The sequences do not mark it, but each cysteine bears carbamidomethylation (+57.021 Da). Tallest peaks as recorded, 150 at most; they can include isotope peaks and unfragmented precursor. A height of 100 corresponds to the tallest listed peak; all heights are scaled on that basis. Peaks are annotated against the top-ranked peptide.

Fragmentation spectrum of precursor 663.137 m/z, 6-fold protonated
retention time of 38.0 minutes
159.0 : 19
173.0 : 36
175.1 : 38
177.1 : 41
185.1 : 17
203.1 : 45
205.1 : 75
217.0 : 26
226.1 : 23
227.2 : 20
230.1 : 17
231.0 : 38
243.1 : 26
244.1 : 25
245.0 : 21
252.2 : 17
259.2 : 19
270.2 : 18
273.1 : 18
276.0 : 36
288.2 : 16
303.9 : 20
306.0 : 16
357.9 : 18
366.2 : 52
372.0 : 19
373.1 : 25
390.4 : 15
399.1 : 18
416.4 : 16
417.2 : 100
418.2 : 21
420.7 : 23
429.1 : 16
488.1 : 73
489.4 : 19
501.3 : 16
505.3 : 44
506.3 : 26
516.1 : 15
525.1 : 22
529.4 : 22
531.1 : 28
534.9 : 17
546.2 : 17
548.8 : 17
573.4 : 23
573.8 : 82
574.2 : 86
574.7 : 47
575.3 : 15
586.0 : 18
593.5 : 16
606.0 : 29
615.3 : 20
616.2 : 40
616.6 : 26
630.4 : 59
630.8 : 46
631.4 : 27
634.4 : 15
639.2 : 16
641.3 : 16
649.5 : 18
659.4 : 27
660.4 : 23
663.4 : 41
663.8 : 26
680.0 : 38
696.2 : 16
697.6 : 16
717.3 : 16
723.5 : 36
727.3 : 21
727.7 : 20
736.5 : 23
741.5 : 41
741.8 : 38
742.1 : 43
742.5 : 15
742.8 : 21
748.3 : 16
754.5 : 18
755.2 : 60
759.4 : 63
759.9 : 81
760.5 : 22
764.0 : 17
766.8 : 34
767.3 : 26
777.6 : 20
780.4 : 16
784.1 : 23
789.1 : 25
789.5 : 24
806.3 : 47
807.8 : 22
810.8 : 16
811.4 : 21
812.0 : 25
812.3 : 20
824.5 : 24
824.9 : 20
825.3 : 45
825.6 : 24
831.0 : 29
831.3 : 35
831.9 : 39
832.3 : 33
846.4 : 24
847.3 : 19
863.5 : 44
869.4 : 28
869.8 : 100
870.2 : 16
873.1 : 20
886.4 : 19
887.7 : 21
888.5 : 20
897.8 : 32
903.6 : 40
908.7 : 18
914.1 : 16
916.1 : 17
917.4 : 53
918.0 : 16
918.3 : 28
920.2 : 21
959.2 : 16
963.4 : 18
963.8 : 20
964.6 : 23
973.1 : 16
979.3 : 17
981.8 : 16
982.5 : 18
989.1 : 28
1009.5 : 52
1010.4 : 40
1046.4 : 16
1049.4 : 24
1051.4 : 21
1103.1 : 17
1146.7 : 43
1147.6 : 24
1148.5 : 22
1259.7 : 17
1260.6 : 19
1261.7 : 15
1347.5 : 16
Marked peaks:
* 175.1 = y1
* 303.9 = y2
* 417.2 = y3
* 488.1 = y4
* 616.2 = y5
* 366.2 = y6++
* 846.4 = y7
* 1009.5 = y8
* 505.3 = y8++
* 1146.7 = y9
* 573.8 = y9++
* 1259.7 = y10
* 630.4 = y10++
* 680.0 = y11++
* 723.5 = y12++
* 917.4 = y16++
* 1103.1 = y19++
* 831.3 = y23+++
* 869.8 = y24+++
* 205.1 = b2
* 306.0 = b3
* 634.4 = b11++
* 546.2 = b5-H2O
* 1049.4 = b9-H2O
* 177.1 = a2
* 824.5 = b7 or y14++
* 418.2 = y3 M+1
* 1010.4 = y8 M+1
* 1147.6 = y9 M+1
Candidates: {"FGTEELFKDEATDGGGDNKEGEDSSVIHYDDKAIER": "firm"}
PTMs: none | Elemental formula: C168H253N45O67 | Matched intensity: 29% | Bonds covered: 19 of 35 | Protein match: Chromodomain-helicase-DNA-binding protein 4 (CHD4, Q14839) | Protein positions: 1221-1256 | Taxon: Homo sapiens | Observed mass: 3972.778 Da | Order not shown by the fragments: F1-G2, E4-A11, G14-D17, N18-E20, G21-S24

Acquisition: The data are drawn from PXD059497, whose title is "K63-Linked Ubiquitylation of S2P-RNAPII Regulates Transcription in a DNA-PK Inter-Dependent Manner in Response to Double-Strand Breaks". Species sampled: Homo sapiens. Sample conditions: strain: U2OS; material: cell lysate immunoprecipitate; treatment: neocarzinostatin; time: 2 h; antibody: S2P-RNAPII; extract: immunoprecipitation, on-bead digestion. Proteins were cut into peptides with trypsin. Precursors were fragmented using HCD; instrument: Orbitrap Fusion Lumos. Low-resolution MS/MS; allow 0.5 m/z on fragment masses.